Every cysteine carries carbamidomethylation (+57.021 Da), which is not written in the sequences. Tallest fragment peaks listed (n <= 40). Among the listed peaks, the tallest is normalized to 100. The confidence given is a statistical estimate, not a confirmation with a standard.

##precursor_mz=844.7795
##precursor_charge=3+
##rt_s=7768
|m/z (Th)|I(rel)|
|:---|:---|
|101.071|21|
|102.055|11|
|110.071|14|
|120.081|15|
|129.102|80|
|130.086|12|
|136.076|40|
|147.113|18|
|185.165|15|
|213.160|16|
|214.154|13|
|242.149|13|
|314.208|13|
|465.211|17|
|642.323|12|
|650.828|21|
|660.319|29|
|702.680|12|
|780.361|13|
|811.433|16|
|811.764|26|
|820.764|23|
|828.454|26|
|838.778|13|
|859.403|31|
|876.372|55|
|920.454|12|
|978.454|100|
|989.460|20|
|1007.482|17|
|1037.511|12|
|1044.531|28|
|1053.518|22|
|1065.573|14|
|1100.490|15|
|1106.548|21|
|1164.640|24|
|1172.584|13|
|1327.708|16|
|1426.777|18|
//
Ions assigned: 147.11 = y1; 465.21 = y4; 780.36 = y7; 978.45 = y9; 1106.55 = y10; 1053.52 = y18^2+; 213.16 = b2; 314.21 = b3; 1065.57 = b9; 1164.64 = b10; 1327.71 = b11; 1426.78 = b12; 129.10 = y1-H2O; 130.09 = y1-NH3; 185.17 = a2; 838.78 = precursor-H2O^3+; 101.07 = Imm-Q; 102.06 = Imm-E; 110.07 = Imm-H; 120.08 = Imm-F; 136.08 = Imm-Y
Putative IDs:
1) IVTIHQEPFVYVKPTLSDGTCK: secure
Mods: only the fixed ones; Molecular formula: C115H182N28O34S; Intensity explained: 57%; Cleavages seen: 11 of 21; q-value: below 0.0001; Protein: Glutamate receptor ionotropic, NMDA 1 (GRIN1, Q05586); Residues: 400-421; Protein's organism: Homo sapiens; Precursor neutral mass: 2531.317 Da; Residues the ladder does not order: I1-V2, H5-F9, P14-T15, L16-D18, G19-C21

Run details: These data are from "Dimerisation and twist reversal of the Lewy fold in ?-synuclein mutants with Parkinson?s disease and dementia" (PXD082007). In terms of species, the sample is from Homo sapiens. Conditions of this sample: material: brain; extract: sarkosyl-insoluble fraction; clinical group: Parkinson's disease; method: label-free LC-MS/MS, Q Exactive Plus. Proteins were cut into peptides with trypsin. Fragmentation = HCD.